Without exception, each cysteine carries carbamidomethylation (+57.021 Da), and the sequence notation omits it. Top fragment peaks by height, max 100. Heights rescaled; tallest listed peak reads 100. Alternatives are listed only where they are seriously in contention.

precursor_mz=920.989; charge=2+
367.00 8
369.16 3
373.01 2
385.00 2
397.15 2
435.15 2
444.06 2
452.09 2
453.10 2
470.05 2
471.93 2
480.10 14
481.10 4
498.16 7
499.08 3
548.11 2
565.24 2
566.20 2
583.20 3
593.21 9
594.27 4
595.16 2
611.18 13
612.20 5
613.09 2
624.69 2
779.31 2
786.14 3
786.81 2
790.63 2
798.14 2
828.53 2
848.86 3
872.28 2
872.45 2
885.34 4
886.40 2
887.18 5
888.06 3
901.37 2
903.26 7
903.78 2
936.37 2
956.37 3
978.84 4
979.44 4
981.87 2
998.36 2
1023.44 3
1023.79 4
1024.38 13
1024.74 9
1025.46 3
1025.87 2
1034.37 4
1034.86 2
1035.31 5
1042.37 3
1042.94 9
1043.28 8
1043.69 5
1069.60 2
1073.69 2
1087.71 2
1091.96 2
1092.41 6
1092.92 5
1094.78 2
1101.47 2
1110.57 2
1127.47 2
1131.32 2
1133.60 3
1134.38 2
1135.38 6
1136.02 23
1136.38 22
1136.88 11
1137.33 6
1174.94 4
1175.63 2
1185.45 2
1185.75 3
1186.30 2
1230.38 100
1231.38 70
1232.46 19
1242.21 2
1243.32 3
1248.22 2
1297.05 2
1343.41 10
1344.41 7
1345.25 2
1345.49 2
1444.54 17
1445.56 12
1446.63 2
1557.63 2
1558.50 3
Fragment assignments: a4 at 369.16; b4 at 397.15; y4 at 480.10; y4+i at 481.10; b5 at 498.16; b5+i at 499.08; a6 at 583.20; b6-H2O at 593.21; y5 at 595.16; b6 at 611.18; b6+i at 612.20; y7 at 887.18; y7+i at 888.06; y8 at 1034.37; y10 at 1230.38; y10+i at 1231.38; y11 at 1343.41; y11+i at 1344.41; y12 at 1444.54; y12+i at 1445.56; y13 at 1557.63
Sequences that fit:
* IGIITLPVFYEDFDAK - 0.99
Calculated monoisotopic mass: 1839.9659 Da
Matched intensity: 49%
Bond coverage: 8 of 15
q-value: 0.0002
Source protein: Carboxy terminal-processing peptidase (HLI17_14540, A0A7Y2R597)
Neutral mass: 1839.963 Da
Residues whose order the peaks leave open: I1-I3, P7-V8, Y10-E11, F13-K16

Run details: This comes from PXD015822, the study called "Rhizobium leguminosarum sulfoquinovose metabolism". Species of origin: Rhizobium cf. leguminosarum. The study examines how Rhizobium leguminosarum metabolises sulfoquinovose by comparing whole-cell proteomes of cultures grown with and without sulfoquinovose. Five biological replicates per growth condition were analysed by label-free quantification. Sample conditions: material: whole cell lysate; treatment: sulfoquinovose. Cleaved with trypsin. Instrument: LTQ Orbitrap Elite, CID. Fragment tolerance: 0.5 m/z.